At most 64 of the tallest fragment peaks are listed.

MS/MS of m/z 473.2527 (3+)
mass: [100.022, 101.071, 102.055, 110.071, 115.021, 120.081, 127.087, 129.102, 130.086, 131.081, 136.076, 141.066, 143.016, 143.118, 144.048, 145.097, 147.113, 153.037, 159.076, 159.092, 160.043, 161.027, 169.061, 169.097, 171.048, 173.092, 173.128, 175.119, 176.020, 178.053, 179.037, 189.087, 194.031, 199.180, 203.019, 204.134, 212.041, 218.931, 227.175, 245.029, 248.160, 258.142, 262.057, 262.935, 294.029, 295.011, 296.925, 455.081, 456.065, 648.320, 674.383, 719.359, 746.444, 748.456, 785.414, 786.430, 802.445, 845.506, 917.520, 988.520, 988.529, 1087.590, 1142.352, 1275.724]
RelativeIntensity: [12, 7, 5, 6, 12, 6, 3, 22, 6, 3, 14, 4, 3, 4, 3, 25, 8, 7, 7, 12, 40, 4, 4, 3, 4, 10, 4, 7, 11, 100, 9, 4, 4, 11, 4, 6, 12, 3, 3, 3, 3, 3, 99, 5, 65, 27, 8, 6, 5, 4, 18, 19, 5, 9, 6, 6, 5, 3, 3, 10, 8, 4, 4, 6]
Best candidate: TASAVWQGGLKDGK
Posterior probability: 90%
Close rivals: none in contention
Modified residues: none
Molecular formula: C62H100N18O20
Mass error: +0.1 ppm
Bonds covered: 7 of 13
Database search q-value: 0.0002
Observed mass: 1416.736 Da
Annotation:
147.113: y1
204.134: y2
674.383: y7
802.445: y8
988.520: y9
1087.590: y10
173.092: b2
129.102: y1-H2O
130.086: y1-NH3
785.414: y8-NH3
145.097: a2
101.071: Q immonium
159.092: W immonium

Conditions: The enzyme used for digestion was trypsin. Fragments with a clear isotope pattern were recalculated as singly charged ions.